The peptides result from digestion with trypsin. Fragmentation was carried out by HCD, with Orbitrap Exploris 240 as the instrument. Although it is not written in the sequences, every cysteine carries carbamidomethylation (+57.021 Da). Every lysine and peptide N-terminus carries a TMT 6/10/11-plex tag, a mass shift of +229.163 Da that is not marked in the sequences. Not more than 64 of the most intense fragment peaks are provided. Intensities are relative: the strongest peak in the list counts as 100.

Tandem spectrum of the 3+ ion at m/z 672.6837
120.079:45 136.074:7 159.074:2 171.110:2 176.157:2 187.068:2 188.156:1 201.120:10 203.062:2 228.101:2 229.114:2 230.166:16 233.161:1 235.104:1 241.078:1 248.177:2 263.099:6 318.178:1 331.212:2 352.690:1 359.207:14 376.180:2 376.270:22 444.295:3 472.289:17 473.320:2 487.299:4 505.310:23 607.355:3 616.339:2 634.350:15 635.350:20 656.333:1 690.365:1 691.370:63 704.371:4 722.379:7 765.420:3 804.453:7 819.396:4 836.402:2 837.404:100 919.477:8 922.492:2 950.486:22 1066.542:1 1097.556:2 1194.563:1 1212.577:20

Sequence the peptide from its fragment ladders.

Taking the precursor at m/z 672.6837 with its charge of 3+, we get a neutral mass of 2015.029 Da.

We read the y series from the C-terminus, starting from water plus a proton (19.018):
y1 376.270: +357.252 = K(+229.16)
y2 505.310: +129.040 = E
y3 634.350: +129.040 = E
y4 691.370: +57.020 = G
y5 804.453: +113.083 = L/I
y6 919.477: +115.024 = D
y7 1066.542: +147.065 = F
What is left from the last y ion to MH+: 949.49 = an unresolved gap

Series: b; read from: N-terminus; start: a proton (1.007):
b1 359.207: +358.200 = E with the terminal +229.16
b2 472.289: +113.082 = L/I
b3 635.350: +163.061 = Y
b4 722.379: +87.029 = S
b5 837.404: +115.025 = D
b6 950.486: +113.082 = L/I
b7 1097.556: +147.070 = F
b8 1212.577: +115.021 = D

Record: peptide ELYSDLFDIGEEK, matched; mass 2015.050 Da, calculated. The mass differences alone cannot distinguish L from I.

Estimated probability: 99%
Fragment matches:
120.079  immonium F
136.074  immonium Y
159.074  internal-GE-CO
171.110  internal-IG
187.068  internal-GE
201.120  internal-DL-CO
203.062  internal-SD
229.114  internal-DL
230.166  intact tag
235.104  internal-FD-CO
263.099  internal-FD
331.212  a1
359.207  b1
376.180  internal-DLF
376.270  y1
444.295  a2
472.289  b2
487.299  y2-H2O
505.310  y2
607.355  a3
616.339  y3-H2O
634.350  y3
635.350  b3
691.370  y4
704.371  b4-H2O
722.379  b4
804.453  y5
819.396  b5-H2O
837.404  b5
919.477  y6
922.492  a6
950.486  b6
1066.542  y7
1097.556  b7
1194.563  b8-H2O
1212.577  b8